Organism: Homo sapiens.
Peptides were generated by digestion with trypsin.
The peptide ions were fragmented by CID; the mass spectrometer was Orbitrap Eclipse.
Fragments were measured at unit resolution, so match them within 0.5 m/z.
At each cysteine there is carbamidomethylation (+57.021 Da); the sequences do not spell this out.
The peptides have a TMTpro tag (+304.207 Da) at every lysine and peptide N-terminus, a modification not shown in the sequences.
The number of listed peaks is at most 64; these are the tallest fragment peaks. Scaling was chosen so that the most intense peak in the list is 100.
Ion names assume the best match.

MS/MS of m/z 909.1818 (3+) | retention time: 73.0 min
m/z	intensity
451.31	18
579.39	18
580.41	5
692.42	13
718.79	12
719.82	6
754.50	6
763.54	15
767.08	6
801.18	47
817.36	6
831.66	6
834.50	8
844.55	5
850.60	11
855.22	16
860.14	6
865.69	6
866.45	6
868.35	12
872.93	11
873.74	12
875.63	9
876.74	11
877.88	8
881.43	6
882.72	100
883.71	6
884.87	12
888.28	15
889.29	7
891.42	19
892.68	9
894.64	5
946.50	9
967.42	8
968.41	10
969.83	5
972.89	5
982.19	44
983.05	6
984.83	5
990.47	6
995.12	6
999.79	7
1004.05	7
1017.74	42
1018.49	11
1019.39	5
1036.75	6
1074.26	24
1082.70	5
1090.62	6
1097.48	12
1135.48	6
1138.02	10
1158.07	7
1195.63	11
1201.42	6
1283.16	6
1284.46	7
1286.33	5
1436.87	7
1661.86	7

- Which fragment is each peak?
  451.31 y1 +K, 579.39 y2 +Q, 692.42 y3 +L, 763.54 y4 +A, 834.50 y5 +A, 1090.62 y7 +QQ, 968.41 b5, 1195.63 b7 +QV, 1436.87 b9 +QL, 718.79 b9++, 754.50 b10++ +A, 882.72 b12++ +QQ, 946.50 b13++ +Q, 982.19 b14++ +A, 1074.26 b16++ +AL, 1138.02 b17++ +Q, 873.74 b12-H2O++, 1017.74 y15++ or b15++, 580.41 y2 isotope

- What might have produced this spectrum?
  MQQLYQVQLAQQQAALQK
Estimated confidence: 99%
Runners-up: -

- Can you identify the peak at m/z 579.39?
  m/z 579.39 is assigned as y2, that is, the last 2 residues (QK), charge 1+.

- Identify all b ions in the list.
  b5, b7, b9, b10, b12, b13, b14, b16 and b17.